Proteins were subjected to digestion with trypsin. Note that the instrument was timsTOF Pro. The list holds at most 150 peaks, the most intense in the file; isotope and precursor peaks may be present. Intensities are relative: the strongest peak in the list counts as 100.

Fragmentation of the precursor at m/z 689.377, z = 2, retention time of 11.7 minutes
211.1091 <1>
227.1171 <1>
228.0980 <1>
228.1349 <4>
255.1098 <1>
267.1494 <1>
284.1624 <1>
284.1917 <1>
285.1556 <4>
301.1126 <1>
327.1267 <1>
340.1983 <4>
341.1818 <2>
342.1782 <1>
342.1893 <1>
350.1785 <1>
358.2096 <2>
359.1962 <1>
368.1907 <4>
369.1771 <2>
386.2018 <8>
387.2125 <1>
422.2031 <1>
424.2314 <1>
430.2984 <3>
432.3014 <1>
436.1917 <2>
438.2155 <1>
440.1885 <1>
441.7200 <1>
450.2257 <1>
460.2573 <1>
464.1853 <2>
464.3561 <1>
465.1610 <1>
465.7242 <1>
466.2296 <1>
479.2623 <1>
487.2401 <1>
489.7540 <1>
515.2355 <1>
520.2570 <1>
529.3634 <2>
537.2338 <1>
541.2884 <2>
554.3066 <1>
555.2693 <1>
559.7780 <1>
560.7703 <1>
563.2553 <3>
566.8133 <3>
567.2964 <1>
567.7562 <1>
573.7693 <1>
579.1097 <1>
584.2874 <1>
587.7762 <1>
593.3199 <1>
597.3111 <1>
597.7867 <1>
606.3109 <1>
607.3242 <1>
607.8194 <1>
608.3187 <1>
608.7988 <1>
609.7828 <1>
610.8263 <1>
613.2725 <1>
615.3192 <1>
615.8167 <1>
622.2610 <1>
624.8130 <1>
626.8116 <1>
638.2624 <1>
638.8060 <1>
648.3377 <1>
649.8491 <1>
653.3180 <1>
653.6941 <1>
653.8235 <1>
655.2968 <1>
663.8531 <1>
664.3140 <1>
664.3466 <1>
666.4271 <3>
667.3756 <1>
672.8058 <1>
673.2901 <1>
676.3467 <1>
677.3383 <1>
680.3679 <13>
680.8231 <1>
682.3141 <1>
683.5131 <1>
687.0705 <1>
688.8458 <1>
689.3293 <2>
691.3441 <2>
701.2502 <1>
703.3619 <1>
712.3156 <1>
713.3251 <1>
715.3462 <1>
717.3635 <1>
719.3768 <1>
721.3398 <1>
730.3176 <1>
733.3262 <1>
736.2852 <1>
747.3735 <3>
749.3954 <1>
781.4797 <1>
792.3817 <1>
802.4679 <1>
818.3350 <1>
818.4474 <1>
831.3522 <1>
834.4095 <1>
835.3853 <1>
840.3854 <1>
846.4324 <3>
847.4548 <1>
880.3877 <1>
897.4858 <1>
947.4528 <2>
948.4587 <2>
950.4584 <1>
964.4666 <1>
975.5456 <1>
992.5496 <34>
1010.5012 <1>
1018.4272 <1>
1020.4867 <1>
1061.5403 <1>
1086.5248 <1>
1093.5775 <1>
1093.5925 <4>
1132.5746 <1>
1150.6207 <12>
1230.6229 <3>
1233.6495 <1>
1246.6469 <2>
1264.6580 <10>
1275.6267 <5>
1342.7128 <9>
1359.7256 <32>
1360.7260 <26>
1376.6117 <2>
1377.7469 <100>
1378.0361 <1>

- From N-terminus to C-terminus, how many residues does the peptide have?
  Length: 13 residues.

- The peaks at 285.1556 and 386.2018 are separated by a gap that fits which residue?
  Taking the difference yields 101.0462, in agreement with threonine (T), residue mass 101.0477.

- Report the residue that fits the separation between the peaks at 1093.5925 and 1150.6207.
  The residue mass of glycine (G) is 57.0215, which matches the gap of 57.0282.

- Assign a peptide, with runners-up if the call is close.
    LNGTPDNHVLAVK, high

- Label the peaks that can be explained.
  1377.7469 (parent); 992.5496 (y_9); 680.3679 (parent-H2O^2); 1150.6207 (y_11); 1264.6580 (y_12); 386.2018 (b_4); 368.1907 (b_4-H2O); 228.1349 (b_2); 1093.5925 (y_10); 285.1556 (b_3); 566.8133 (y_11-H2O^2); 563.2553 (internal PDNHV); 430.2984 (y_4); 666.4271 (y_6); 529.3634 (y_5); 1246.6469 (y_12-H2O); 358.2096 (a_4); 369.1771 (b_4-NH3); 464.1853 (internal PDNH); 1132.5746 (b_11); 267.1494 (b_3-H2O); 466.2296 (b_5-NH3); 1061.5403 (b_10); 465.7242 (b_9-H2O^2); 607.8194 (b_12-NH3^2); 712.3156 (b_7); 327.1267 (internal PDN); 211.1091 (b_2-NH3); 567.2964 (y_11-NH3^2); 607.3242 (b_12-H2O^2)

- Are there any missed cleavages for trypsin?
  The peptide contains none.

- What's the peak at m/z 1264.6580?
  At m/z 1264.6580: y_12, corresponding to the last 12 residues (NGTPDNHVLAVK), charge 1+.

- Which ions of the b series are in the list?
  b2, b3, b4, b7, b10 and b11.